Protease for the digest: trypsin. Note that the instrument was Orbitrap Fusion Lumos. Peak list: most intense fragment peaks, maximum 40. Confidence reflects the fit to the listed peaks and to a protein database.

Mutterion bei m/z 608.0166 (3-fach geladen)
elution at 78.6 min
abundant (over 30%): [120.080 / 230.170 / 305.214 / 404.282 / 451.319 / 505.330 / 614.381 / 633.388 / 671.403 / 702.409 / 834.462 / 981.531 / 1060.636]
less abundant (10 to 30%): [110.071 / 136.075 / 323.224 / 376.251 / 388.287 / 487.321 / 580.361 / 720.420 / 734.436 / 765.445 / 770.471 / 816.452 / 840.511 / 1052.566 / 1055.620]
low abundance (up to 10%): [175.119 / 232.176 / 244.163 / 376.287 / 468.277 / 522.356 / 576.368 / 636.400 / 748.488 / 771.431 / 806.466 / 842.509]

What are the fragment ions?
120.08 imm F, 136.08 imm Y, 305.21 whole tag, 376.29 a1, 404.28 b1, 451.32 y1, 487.32 b2-H2O, 505.33 b2, 614.38 y2, 633.39 b3, 671.40 y3, 702.41 b4-H2O, 720.42 b4, 770.47 y4, 806.47 a5, 816.45 b5-H2O, 834.46 b5, 981.53 b6, 1052.57 b7

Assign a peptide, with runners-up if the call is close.
[TMTpro]-VTQSNFAVGYK[TMTpro] (prob. 99%)

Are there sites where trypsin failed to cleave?
There are none.

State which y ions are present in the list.
y1, y2, y3 and y4.

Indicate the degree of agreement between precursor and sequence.
Using the theoretical m/z of 608.0167, one obtains an error of -0.1 ppm.